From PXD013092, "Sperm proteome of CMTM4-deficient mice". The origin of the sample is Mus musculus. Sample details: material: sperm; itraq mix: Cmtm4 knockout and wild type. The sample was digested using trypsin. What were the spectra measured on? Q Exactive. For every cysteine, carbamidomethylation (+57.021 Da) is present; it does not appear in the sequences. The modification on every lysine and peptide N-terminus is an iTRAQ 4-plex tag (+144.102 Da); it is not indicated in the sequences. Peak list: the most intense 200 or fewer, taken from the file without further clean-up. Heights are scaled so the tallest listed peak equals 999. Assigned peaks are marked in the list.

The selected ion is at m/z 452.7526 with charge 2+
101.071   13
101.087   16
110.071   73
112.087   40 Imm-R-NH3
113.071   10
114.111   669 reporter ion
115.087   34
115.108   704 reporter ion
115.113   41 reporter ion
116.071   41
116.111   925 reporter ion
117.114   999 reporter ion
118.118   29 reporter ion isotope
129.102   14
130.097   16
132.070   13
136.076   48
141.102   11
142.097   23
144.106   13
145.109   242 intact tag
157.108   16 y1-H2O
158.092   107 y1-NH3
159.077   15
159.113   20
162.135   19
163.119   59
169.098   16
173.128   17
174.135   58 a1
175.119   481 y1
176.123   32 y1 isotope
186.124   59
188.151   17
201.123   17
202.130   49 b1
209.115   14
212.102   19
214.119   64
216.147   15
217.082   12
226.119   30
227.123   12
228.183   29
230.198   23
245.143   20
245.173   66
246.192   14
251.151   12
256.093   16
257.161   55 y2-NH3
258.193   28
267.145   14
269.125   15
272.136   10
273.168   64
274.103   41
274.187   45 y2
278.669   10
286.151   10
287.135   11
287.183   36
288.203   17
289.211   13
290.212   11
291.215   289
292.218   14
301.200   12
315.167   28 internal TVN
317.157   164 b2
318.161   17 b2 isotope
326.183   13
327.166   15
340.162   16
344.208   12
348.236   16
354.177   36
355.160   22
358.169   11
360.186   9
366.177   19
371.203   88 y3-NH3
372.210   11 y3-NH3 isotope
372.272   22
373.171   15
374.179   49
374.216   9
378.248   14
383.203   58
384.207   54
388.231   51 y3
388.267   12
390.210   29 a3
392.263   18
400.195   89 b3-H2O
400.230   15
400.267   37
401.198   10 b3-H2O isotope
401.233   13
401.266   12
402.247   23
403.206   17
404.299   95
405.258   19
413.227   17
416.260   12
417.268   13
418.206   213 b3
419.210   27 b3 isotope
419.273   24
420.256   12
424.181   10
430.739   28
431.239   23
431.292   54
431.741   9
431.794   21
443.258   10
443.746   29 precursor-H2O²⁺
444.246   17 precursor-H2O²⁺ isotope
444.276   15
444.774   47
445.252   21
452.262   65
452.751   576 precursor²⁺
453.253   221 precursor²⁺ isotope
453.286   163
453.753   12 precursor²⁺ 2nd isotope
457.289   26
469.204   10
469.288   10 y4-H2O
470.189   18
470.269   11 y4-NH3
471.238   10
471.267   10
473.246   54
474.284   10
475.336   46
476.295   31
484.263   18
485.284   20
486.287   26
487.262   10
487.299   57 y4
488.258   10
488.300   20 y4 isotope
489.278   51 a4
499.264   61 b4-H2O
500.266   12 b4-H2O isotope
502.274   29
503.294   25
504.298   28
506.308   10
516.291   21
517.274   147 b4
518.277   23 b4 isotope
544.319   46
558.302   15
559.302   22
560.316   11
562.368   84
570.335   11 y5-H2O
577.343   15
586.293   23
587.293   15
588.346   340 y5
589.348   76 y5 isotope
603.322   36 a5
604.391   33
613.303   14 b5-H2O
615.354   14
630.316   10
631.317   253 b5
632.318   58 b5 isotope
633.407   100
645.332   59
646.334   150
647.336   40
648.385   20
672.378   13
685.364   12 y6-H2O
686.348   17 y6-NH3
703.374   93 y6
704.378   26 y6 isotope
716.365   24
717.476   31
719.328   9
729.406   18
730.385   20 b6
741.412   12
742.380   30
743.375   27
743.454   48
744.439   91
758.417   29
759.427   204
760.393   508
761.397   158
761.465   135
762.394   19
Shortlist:
1. GDTVNVR, 99%
Calculated monoisotopic mass: 903.4896 Da; Error: +1.2 ppm; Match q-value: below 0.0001; Neutral mass: 903.491 Da; Order not fixed by the main ion series: none